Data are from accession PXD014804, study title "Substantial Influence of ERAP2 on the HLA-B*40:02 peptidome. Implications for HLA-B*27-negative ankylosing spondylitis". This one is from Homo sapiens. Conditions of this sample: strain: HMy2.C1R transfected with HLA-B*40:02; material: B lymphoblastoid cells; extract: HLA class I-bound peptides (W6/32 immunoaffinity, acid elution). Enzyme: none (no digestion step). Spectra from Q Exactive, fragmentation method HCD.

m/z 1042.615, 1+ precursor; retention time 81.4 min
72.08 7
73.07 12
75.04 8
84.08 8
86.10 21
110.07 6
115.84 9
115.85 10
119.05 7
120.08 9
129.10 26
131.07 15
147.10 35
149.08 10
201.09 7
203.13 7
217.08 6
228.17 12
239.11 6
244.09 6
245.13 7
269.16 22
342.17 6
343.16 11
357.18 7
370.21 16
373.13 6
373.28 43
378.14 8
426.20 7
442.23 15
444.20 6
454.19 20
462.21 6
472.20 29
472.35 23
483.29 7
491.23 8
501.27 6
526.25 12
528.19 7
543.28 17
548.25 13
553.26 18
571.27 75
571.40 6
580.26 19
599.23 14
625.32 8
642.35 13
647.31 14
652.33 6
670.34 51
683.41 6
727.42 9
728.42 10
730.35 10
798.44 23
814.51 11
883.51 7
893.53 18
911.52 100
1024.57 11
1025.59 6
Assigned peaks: 911.52 b9; 571.27 b6; 670.34 b7; 373.28 y3; 472.20 b5; 798.44 b8; 472.35 y4; 86.10 imm L/I; 454.19 b5-H2O; 553.26 b6-H2O; 642.35 a7; 228.17 int. VK; 343.16 int. GADV; 814.51 y8; 84.08 imm K-NH3; 72.08 imm V; 357.18 b4; 373.13 int. EGAD; 652.33 b7-H2O; 244.09 int. GAD; 1025.59 parent-NH3
Match: VEGADVVKLL
Posterior probability: 99%
Modifications: none
Source protein: Hexokinase-1 (HK1, P19367)
Protein positions: 180-189
Neutral mass: 1041.608 Da